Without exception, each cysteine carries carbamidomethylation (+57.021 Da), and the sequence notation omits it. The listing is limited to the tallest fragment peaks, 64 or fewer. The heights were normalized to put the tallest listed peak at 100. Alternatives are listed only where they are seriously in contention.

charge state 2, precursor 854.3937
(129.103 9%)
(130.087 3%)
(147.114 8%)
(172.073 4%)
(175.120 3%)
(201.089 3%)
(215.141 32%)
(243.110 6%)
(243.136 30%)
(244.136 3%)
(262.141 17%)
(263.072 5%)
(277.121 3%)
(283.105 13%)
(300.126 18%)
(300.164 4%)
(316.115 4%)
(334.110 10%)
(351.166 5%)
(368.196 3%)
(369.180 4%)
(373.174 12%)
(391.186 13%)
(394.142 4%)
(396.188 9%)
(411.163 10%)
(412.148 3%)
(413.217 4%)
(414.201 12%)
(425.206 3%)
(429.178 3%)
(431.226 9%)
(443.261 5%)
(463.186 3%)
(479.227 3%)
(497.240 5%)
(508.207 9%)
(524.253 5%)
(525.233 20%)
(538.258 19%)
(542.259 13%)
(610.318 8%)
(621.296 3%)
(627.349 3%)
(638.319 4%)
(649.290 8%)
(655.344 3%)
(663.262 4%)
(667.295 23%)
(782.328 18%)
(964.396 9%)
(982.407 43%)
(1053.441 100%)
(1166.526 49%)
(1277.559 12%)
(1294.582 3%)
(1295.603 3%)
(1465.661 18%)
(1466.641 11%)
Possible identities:
1) LEGNQLAEADEFEDK | near certain
Molecular formula: C72H110N18O30
Calculated monoisotopic mass: 1706.7635 Da
Precursor error: +5.5 ppm
Share of listed intensity explained: 78%
Measured neutral mass: 1706.773 Da
Specificity: one end was not made by the enzyme
Fragment assignments:
(129.103 9%) [y1-H2O]
(130.087 3%) [y1-NH3]
(147.114 8%) [y1]
(172.073 4%) [internal GN]
(175.120 3%) [n/a]
(201.089 3%) [internal AE]
(215.141 32%) [a2]
(243.110 6%) [internal NQ]
(243.136 30%) [b2]
(244.136 3%) [n/a]
(262.141 17%) [y2]
(263.072 5%) [n/a]
(277.121 3%) [internal EF]
(283.105 13%) [n/a]
(300.126 18%) [n/a]
(300.164 4%) [n/a]
(316.115 4%) [internal EAD]
(334.110 10%) [n/a]
(351.166 5%) [n/a]
(368.196 3%) [n/a]
(369.180 4%) [n/a]
(373.174 12%) [y3-H2O]
(391.186 13%) [y3]
(394.142 4%) [n/a]
(396.188 9%) [b4-H2O]
(411.163 10%) [n/a]
(412.148 3%) [n/a]
(413.217 4%) [internal GNQL]
(414.201 12%) [b4]
(425.206 3%) [n/a]
(429.178 3%) [internal EGNQ]
(431.226 9%) [n/a]
(443.261 5%) [n/a]
(463.186 3%) [internal ADEF]
(479.227 3%) [n/a]
(497.240 5%) [n/a]
(508.207 9%) [n/a]
(524.253 5%) [b5-H2O]
(525.233 20%) [b5-NH3]
(538.258 19%) [y4]
(542.259 13%) [b5]
(610.318 8%) [n/a]
(621.296 3%) [n/a]
(627.349 3%) [a6]
(638.319 4%) [b6-NH3]
(649.290 8%) [y5-H2O]
(655.344 3%) [b6]
(663.262 4%) [n/a]
(667.295 23%) [y5]
(782.328 18%) [y6]
(964.396 9%) [y8-H2O]
(982.407 43%) [y8]
(1053.441 100%) [y9]
(1166.526 49%) [y10]
(1277.559 12%) [y11-NH3]
(1294.582 3%) [y11]
(1295.603 3%) [n/a]
(1465.661 18%) [y13]
(1466.641 11%) [n/a]

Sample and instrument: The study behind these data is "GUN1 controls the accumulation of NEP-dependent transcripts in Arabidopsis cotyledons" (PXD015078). The sample was sourced from Arabidopsis thaliana. The sample: strain: Col-0; genotype: wild type; material: seedlings (cotyledons); treatment: lincomycin; time: 6 days after sowing; extract: soluble protein fraction. The digesting enzyme was trypsin. Data acquired on Q Exactive.